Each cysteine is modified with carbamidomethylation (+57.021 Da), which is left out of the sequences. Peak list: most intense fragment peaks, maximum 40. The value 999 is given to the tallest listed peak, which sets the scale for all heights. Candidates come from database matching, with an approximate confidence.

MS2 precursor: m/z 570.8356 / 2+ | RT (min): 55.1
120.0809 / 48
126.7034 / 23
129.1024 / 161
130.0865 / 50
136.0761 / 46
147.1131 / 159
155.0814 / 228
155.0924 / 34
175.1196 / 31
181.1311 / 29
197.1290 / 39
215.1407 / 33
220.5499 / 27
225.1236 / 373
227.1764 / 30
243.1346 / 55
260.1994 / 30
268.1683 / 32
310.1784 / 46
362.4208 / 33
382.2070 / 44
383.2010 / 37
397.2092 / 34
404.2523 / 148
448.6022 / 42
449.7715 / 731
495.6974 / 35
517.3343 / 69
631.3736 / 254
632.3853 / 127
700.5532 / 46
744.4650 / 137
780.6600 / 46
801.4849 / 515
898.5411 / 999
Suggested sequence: [+42.0106]-SLPGLNLGSLK
Certainty: 99%
Calculated mass: 1139.6550 Da
Error: +1.4 ppm
Bonds covered: 8 of 10
Protein: Complexin-3 (CPLX3, Q8WVH0)
Protein positions: 128-138
Protein's organism: Homo sapiens
Measured neutral mass: 1139.657 Da
Fragment annotation:
120.0809 / 48 "?"
126.7034 / 23 "?"
129.1024 / 161 "y1-H2O"
130.0865 / 50 "y1-NH3"
136.0761 / 46 "?"
147.1131 / 159 "y1"
155.0814 / 228 "PG internal"
155.0924 / 34 "?"
175.1196 / 31 "?"
181.1311 / 29 "?"
197.1290 / 39 "?"
215.1407 / 33 "a2"
220.5499 / 27 "?"
225.1236 / 373 "b2-H2O"
227.1764 / 30 "?"
243.1346 / 55 "b2"
260.1994 / 30 "y2"
268.1683 / 32 "LPG internal"
310.1784 / 46 "?"
362.4208 / 33 "?"
382.2070 / 44 "PGLN internal"
383.2010 / 37 "?"
397.2092 / 34 "b4"
404.2523 / 148 "y4"
448.6022 / 42 "?"
449.7715 / 731 "y9^2"
495.6974 / 35 "?"
517.3343 / 69 "y5"
631.3736 / 254 "y6"
632.3853 / 127 "?"
700.5532 / 46 "?"
744.4650 / 137 "y7"
780.6600 / 46 "?"
801.4849 / 515 "y8"
898.5411 / 999 "y9"

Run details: The analysed material came from Homo sapiens. Peptide fragmentation: HCD.